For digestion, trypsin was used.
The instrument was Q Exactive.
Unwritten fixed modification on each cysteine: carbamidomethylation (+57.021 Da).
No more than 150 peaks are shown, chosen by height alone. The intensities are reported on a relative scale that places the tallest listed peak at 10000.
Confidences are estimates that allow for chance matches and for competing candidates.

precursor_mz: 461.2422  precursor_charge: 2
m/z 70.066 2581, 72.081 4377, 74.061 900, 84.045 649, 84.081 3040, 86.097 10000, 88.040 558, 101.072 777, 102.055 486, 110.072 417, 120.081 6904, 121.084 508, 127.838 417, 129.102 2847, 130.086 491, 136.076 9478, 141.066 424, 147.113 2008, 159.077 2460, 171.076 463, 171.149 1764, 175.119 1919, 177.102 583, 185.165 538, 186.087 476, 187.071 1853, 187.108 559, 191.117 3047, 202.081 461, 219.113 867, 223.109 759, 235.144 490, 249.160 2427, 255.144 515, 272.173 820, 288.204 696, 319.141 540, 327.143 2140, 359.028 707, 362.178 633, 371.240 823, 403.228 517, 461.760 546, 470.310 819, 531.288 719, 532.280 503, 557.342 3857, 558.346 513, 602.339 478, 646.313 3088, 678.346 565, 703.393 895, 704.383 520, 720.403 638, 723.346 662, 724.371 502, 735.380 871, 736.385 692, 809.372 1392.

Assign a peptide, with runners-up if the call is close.
GGSYSVVPR - confident, 99%

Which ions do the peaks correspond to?
70.066 → P immonium
72.081 → V immonium
136.076 → Y immonium
175.119 → y1
202.081 → b3
255.144 → y2-NH3
272.173 → y2
371.240 → y3
470.310 → y4
557.342 → y5
558.346 → y5 isotope
720.403 → y6

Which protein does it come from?
Uncharacterized protein (PHATRDRAFT_13154, B7G155, Phaeodactylum tricornutum), residues 606 to 614; the same sequence is also encoded elsewhere (other genes: 1).

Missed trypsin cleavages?
Missed sites: 0.

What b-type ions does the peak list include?
b3.